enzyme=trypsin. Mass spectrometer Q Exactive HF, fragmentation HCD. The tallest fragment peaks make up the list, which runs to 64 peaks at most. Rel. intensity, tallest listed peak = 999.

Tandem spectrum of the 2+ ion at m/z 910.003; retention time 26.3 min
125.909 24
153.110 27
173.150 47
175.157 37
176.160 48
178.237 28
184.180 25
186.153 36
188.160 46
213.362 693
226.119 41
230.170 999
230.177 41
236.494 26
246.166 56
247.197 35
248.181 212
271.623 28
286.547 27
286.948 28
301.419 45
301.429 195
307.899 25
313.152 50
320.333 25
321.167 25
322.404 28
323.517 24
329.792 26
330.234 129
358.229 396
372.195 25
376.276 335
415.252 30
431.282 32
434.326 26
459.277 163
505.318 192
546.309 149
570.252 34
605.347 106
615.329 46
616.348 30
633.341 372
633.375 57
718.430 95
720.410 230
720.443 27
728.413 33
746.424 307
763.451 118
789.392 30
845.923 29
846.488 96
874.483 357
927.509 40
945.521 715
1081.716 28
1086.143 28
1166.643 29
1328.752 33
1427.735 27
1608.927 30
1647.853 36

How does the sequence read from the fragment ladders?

A precursor at m/z 910.003 with charge 2+ means a neutral mass of 1817.991 Da.

y ladder as read from the C-terminus, with water plus a proton (19.018) as the base:
y1 376.276: +357.258 = K(+229.16)
y2 505.318: +129.042 = E
y3 633.375: +128.057 = Q
y4 720.410: +87.035 = S
y6 945.521: +225.111 = a gap that may be P + Q (this step gives no order)
Mass difference, last y ion to MH+: 873.48 = residues left unassigned

b-ion ladder, read starting at the N-terminus, from a single proton (1.007):
b1 358.229: +357.222 = Q with the terminal +229.16
b2 459.277: +101.048 = T
b3 546.309: +87.032 = S
b4 633.341: +87.032 = S
b5 746.424: +113.083 = L/I
b6 874.483: +128.059 = Q

Reading, N- to C-terminus: (tmt)-QTSSLQ<225.111>SQEK(tmt) (unresolved stretches are given as masses). L = Leu or Ile.

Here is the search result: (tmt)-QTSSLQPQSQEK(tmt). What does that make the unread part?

The gap of 225.111 is PQ, calculated 225.111.
Calculated mass 1817.989 Da; observed 1817.991 Da.

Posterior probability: 0.99
Peak identities:
mz,ion
230.17,cleaved tag
945.52,y(6)+
358.23,b(1)+
633.34,b(4)+
874.48,b(6)+
376.28,y(1)+
746.42,b(5)+
720.41,y(4)+
505.32,y(2)+
459.28,b(2)+
546.31,b(3)+
330.23,a(1)+
605.35,a(4)+
846.49,a(6)+
718.43,a(5)+
633.38,y(3)+
313.15,int. PQS
615.33,b(4)-H2O+
226.12,int. QP
927.51,y(6)-H2O+
570.25,int. PQSQE
728.41,b(5)-H2O+
431.28,a(2)+
616.35,y(3)-NH3+